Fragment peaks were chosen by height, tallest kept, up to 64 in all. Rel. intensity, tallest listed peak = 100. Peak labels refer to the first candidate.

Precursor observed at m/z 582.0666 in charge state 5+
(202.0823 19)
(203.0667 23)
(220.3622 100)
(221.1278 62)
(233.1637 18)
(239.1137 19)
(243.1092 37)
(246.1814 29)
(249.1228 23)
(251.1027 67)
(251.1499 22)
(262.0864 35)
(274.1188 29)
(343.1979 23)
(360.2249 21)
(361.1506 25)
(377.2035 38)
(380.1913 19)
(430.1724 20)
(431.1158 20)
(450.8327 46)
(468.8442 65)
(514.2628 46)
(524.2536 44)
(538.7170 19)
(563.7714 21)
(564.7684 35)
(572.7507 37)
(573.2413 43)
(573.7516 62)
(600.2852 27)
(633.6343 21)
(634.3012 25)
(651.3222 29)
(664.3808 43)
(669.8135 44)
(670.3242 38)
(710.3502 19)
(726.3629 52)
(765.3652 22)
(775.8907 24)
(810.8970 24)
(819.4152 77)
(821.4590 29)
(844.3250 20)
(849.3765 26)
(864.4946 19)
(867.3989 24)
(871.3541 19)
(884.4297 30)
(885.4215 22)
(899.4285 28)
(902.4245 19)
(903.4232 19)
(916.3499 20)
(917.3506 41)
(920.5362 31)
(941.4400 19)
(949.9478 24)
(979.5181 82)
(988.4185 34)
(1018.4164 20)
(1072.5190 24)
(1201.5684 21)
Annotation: 377.2035 y3, 514.2628 y4, 651.3222 y5, 765.3652 y6, 902.4245 y7, 1072.5190 y9, 1201.5684 y10, 669.8135 y11 2+, 726.3629 y12 2+, 775.8907 y13 2+, 819.4152 y14 2+, 899.4285 y15 2+, 949.9478 y16 2+, 633.6343 y16 3+, 202.0823 b2, 249.1228 y4-NH3 2+, 634.3012 y5-NH3, 810.8970 y14-NH3 2+, 941.4400 y16-NH3 2+, 243.1092 internal AGN, 380.1913 internal LHE, 430.1724 internal NWE, 903.4232 y7 iso1
Candidate: SNWEAGNTFTC[+57.0215]SVLHEGLHNHHTEK via the M+1 peak
ID confidence: weak, 55%
Next best: SNWEAGN[+0.9840]TFTC[+57.0215]SVLHEGLHNHHTEK (very weak, 15%); SN[+0.9840]WEAGNTFTC[+57.0215]SVLHEGLHNHHTEK (very weak, 15%)
Observed mass: 2905.297 Da (M+1 peak)

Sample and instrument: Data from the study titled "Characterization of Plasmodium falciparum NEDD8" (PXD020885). The sample was prepared from Saccharomyces cerevisiae. Sample details: strain: BY4741; material: anti-HA immunoprecipitate of cell lysate; genotype: wild type; treatment: anti-HA immunoprecipitation; medium: YPD; extract: in-gel tryptic digest. The proteins had been digested by trypsin. Mass spectrometer: Q Exactive HF. Fragmentation method: HCD.